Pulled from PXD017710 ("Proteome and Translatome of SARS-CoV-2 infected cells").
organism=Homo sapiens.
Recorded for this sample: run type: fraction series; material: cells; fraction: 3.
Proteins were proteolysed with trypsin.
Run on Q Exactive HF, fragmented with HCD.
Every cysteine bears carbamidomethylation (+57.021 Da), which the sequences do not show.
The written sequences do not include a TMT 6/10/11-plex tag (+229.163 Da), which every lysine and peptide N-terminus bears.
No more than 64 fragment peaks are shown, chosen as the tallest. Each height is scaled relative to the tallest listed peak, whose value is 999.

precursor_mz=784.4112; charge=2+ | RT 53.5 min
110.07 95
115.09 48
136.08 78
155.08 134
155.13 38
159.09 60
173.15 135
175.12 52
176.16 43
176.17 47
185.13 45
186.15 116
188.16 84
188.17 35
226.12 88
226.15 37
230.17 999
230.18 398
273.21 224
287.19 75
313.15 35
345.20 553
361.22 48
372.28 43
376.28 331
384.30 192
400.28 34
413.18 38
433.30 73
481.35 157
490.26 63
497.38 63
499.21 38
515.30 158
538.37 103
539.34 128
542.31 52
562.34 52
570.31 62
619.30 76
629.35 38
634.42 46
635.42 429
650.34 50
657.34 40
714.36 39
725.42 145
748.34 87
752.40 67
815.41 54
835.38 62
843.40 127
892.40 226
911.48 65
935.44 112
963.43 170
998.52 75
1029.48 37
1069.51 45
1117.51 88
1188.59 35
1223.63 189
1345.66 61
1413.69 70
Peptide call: DPQSGEWYK
Certainty: 99%
PTMs: only the fixed ones
Formula: C66[13C]8H108N14[15N]2O21
Calculated mass: 1566.8084 Da
Precursor error: -0.4 ppm
Bonds covered: 7 of 8
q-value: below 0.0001
Organism: Homo sapiens
Order not shown by the fragments: P2-Q3
Fragment annotation: whole tag (230.17); b1+ (345.20); y1+ (376.28); y8+ (1223.63); y3+ (725.42); y2+ (539.34); b6+ (843.40); imm. Y (136.08); y6+ (998.52); y5+ (911.48); b3+ (570.31); imm. W (159.09); a6+ (815.41); a3+ (542.31); b4+ (657.34); b5+ (714.36); a4+ (629.35); PQSGE internal (499.21); b7+ (1029.48); PQS internal (313.15)